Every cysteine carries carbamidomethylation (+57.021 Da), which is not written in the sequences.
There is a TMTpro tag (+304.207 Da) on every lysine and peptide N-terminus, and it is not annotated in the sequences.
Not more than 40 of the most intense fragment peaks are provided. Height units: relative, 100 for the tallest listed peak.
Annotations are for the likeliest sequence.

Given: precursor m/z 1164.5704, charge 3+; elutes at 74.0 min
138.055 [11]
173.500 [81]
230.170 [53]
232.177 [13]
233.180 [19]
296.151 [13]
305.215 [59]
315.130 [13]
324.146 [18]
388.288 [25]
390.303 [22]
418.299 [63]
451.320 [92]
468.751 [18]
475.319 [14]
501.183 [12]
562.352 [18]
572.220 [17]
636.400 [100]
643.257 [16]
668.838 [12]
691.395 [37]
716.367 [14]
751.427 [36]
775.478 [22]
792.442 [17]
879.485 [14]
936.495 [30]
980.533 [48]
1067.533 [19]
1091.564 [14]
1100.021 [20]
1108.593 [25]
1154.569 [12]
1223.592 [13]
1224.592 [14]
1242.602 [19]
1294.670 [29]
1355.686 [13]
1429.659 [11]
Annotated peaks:
- 451.32: y1
- 636.40: y3
- 751.43: y4
- 879.49: y5
- 980.53: y6
- 1108.59: y7
- 1294.67: y8
- 716.37: y9²⁺
- 418.30: b1
- 475.32: b2
- 562.35: b3
- 691.40: b4
- 792.44: b5
- 936.50: b7
- 1067.53: b8
- 1154.57: b9
- 1091.56: y7-NH3
- 1223.59: b10-H2O
- 390.30: a1
- 296.15: int HW-CO
- 315.13: int GEQ
- 324.15: int HW
- 305.22: tag ion
- 1224.59: b10-H2O M+1
Candidates, best first: {"LGSETGSMSSISSAGEQFHWQTQDGQK": "99%"}
PTMs: only the fixed ones
Chemical formula: C136[13C]14H233N37[15N]4O52S
Calculated mass: 3490.6920 Da
Mass error: -0.8 ppm
Matched intensity: 67%
Protein match: Catenin delta 2 (Ctnnd2, F1M787)
Species: Rattus norvegicus
Order taken from the database: G6-S7, S10-F18, G25-Q26

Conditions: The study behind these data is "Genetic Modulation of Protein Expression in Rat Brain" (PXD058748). Taxon: Rattus norvegicus. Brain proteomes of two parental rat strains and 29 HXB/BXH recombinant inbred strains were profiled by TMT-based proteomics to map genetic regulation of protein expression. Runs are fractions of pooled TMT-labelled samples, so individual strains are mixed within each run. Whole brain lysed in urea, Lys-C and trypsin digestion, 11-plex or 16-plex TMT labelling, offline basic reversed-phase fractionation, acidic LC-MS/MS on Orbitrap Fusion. Cleavage enzyme: trypsin. Tandem mass spectra were obtained on Orbitrap Fusion by means of HCD fragmentation.